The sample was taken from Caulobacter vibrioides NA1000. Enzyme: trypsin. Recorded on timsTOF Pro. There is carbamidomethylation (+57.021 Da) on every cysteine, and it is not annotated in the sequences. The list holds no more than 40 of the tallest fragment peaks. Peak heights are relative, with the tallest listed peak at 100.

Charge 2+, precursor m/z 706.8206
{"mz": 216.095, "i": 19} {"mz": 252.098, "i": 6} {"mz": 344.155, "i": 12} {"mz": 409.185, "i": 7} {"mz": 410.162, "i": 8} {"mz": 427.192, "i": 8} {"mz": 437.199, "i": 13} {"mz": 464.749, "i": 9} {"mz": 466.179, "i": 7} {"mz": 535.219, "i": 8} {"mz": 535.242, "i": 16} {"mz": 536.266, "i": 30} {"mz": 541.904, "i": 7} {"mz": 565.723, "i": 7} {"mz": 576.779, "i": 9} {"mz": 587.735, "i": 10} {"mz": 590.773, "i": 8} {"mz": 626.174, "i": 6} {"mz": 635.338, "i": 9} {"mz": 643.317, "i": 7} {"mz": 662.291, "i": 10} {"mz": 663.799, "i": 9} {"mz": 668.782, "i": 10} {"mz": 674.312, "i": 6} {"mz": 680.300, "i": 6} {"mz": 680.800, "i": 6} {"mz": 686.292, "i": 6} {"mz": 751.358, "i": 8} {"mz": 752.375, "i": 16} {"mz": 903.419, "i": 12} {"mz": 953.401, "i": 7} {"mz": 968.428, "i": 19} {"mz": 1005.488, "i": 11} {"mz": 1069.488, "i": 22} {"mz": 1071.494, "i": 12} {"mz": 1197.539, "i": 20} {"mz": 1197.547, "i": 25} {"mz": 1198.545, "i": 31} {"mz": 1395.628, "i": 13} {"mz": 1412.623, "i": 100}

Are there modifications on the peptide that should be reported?
Yes, as follows: oxidation on M6.

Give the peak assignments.
437.20 -> y3, 536.27 -> y4, 635.34 -> y5, 968.43 -> y8, 1069.49 -> y9, 535.24 -> y9^2+, 1197.54 -> y11, 216.10 -> b2, 344.16 -> b4, 1005.49 -> y9-CH4SO, 590.77 -> y11-NH3^2+, 427.19 -> b5-H2O, 1412.62 -> prec

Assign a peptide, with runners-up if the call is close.
- SQGATM(ox)ADVVMMR (99%)

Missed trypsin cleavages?
None.

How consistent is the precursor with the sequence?
Calc. m/z 706.8202, error +0.6 ppm.

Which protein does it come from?
Endoribonuclease L-PSP (CCNA_01143, A0A0H3C8R2), residues 86 to 98.